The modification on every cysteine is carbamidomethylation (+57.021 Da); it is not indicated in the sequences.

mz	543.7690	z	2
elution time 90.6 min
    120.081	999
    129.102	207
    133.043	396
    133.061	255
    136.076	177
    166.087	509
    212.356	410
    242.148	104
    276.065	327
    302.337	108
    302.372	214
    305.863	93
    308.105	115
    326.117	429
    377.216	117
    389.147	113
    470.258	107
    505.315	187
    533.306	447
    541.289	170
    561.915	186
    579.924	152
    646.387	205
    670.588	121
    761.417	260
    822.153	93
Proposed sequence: KYAGILDCF - firm, 99%
Bonds covered: 4 of 8 | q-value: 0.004 | Organism: Saccharomyces cerevisiae | Residues the ladder does not order: K1-I5
Peak annotations: 120.08 (Imm-F) | 133.04 (Imm-C(cam)) | 136.08 (Imm-Y) | 166.09 (y1) | 242.15 (int(AGI)) | 276.07 (int(DC)) | 308.11 (y2-H2O) | 326.12 (y2) | 389.15 (int(LDC)) | 505.32 (a5) | 533.31 (b5) | 646.39 (b6) | 761.42 (b7)

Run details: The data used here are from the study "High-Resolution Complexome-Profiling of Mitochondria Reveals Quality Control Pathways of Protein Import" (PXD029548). This sample is of Saccharomyces cerevisiae origin. Sample details: material: isolated mitochondria; extract: digitonin-solubilised protein complexes, blue native gel slice; fraction: gel slice 113. Enzymatic digestion was performed using trypsin. Which instrument? Orbitrap Exploris 480.